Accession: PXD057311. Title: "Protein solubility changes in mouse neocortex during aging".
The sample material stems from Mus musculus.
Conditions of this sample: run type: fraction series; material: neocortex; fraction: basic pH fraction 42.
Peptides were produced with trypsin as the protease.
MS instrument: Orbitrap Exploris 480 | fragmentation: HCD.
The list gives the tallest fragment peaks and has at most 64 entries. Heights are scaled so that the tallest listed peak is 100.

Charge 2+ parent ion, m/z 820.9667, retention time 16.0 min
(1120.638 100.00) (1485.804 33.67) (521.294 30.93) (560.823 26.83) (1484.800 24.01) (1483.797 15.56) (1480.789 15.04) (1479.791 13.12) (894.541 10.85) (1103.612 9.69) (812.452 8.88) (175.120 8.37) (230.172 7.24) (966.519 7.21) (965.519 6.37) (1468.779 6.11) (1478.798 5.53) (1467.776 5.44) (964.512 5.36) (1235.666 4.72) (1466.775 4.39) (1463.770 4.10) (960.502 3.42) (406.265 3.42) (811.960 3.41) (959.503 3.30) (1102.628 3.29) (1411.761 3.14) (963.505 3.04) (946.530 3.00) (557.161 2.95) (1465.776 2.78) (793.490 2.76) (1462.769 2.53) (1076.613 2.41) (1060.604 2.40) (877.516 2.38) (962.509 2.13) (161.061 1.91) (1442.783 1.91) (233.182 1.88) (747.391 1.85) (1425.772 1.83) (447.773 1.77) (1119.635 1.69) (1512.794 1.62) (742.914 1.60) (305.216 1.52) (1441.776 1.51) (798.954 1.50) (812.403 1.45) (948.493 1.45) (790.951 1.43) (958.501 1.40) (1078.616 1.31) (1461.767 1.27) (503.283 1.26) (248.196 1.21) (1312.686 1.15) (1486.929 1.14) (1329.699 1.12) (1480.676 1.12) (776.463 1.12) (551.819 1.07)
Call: [TMTpro]-TDPETGK[TMTpro]ER (confidence 0.99)
Calculated monoisotopic mass: 1639.9026 Da; Share of listed intensity explained: 52%; Backbone bonds with an ion: 5 of 8; Protein: Glycerol-3-phosphate dehydrogenase, mitochondrial (Gpd2, Q64521); Protein positions: 256-264; Observed mass: 1639.919 Da; Residues whose order the peaks leave open: P3-E4, G6-E8
Annotated peaks: 175.120 = y1; 305.216 = intact tag; 406.265 = b1; 447.773 = y5^2; 503.283 = b2-H2O; 521.294 = b2; 551.819 = y7-H2O^2; 560.823 = y7^2; 747.391 = b4; 776.463 = y4-NH3; 793.490 = y4; 811.960 = precursor-H2O^2; 812.452 = precursor-NH3^2; 877.516 = y5-NH3; 894.541 = y5; 946.530 = internal PETGK[TMTpro]E; 1102.628 = y7-H2O; 1103.612 = y7-NH3; 1120.638 = y7; 1235.666 = y8